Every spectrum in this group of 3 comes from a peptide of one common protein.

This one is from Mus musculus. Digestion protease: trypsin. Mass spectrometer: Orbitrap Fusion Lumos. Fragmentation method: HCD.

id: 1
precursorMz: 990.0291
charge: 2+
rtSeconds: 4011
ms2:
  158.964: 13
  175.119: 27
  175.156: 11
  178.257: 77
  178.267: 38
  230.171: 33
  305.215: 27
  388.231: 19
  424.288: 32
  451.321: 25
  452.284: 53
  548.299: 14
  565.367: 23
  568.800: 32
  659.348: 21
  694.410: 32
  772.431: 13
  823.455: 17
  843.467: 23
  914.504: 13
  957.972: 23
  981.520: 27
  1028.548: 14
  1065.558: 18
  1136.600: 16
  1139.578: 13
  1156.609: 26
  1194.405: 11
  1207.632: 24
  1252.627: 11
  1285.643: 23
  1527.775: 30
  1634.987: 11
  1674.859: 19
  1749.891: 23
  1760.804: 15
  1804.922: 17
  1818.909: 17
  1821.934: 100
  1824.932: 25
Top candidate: [TMTpro]-FLEQ[Deamidated]QNAALAAEVNR
Chance of being right: 99%
Assignments: 175.119 y1+ +R; 388.231 y3+ +VN; 659.348 y6+ +AAE; 772.431 y7+ +L; 843.467 y8+ +A; 914.504 y9+ +A; 1028.548 y10+ +N; 1156.609 y11+ +Q; 1285.643 y12+ +Q[Deamidated]; 1527.775 y14+ +LE; 452.284 b1+ +[TMTpro]-F; 565.367 b2+ +L; 694.410 b3+ +E; 823.455 b4+ +Q[Deamidated]; 1065.558 b6+ +QN; 1136.600 b7+ +A; 1207.632 b8+ +A; 1139.578 y11-NH3+; 424.288 a1+; 981.520 parent-NH3++; 305.215 intact tag

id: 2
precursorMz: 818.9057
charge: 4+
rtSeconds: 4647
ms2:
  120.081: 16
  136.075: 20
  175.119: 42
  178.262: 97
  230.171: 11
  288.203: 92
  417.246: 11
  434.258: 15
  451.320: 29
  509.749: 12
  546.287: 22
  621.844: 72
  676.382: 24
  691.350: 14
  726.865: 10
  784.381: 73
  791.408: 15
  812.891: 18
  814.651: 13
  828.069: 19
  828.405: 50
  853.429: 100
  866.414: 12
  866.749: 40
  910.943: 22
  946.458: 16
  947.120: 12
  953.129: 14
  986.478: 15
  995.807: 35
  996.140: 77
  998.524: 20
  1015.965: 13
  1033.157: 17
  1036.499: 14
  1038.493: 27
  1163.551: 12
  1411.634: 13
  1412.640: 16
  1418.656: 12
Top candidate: [TMTpro]-ELEDRFASEAN[Deamidated]GYQDNIARLEEEIR
Chance of being right: 99%
Assignments: 175.119 y1+ +R; 288.203 y2+ +I; 417.246 y3+ +E; 546.287 y4+ +E; 621.844 y10++; 853.429 y14++; 910.943 y15++ +N[Deamidated]; 946.458 y16++ +A; 1163.551 y20++; 828.069 y21+++ +R; 866.414 y22+++ +D; 947.120 y24+++ +LE; 434.258 b1+ +[TMTpro]-E; 676.382 b3+ +LE; 791.408 b4+ +D; 691.350 b9++; 726.865 b10++ +A; 784.381 b11++ +N[Deamidated]; 812.891 b12++ +G; 1015.965 b15++ +YQD; 995.807 b23+++; 998.524 y8-NH3+; 814.651 parent-NH3++++; 120.081 imm(F); 136.075 imm(Y); 828.405 y21+++ iso1; 996.140 b23+++ iso1

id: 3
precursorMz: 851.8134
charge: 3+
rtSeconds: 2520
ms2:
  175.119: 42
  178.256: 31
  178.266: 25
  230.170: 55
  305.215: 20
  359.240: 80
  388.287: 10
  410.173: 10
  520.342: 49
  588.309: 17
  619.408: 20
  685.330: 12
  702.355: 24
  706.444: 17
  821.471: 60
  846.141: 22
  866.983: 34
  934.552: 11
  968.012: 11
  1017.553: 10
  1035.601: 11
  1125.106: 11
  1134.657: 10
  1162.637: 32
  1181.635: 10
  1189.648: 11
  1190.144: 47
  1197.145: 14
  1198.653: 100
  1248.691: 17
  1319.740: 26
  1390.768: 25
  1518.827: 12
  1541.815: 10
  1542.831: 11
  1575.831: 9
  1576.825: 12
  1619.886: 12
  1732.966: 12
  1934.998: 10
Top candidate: SK[TMTpro]VSDLTQAANK[TMTpro]NNDALR
Chance of being right: 99%
Assignments: 175.119 y1+ +R; 359.240 y3+ +AL; 588.309 y5+ +ND; 702.355 y6+ +N; 1134.657 y7+ +K[TMTpro]; 1248.691 y8+ +N; 1319.740 y9+ +A; 1390.768 y10+ +A; 1518.827 y11+ +Q; 1619.886 y12+ +T; 1732.966 y13+ +L; 866.983 y13++; 1934.998 y15+ +SD; 968.012 y15++; 1017.553 y16++ +V; 520.342 b2+ +SK[TMTpro]; 619.408 b3+ +V; 706.444 b4+ +S; 821.471 b5+ +D; 934.552 b6+ +L; 1035.601 b7+ +T; 1190.144 b17++; 685.330 y6-NH3+; 1125.106 b16-NH3++; 1181.635 b17-NH3++; 846.141 parent-NH3+++; 305.215 intact tag

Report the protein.
Desmin (Des, P31001).

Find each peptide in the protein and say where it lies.
FLEQQNAALAAEVNR (127-141), SKVSDLTQAANKNNDALR (297-314), ELEDRFASEANGYQDNIARLEEEIR (350-374).

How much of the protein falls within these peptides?
Residue count: 58 covered of 469 total (12%).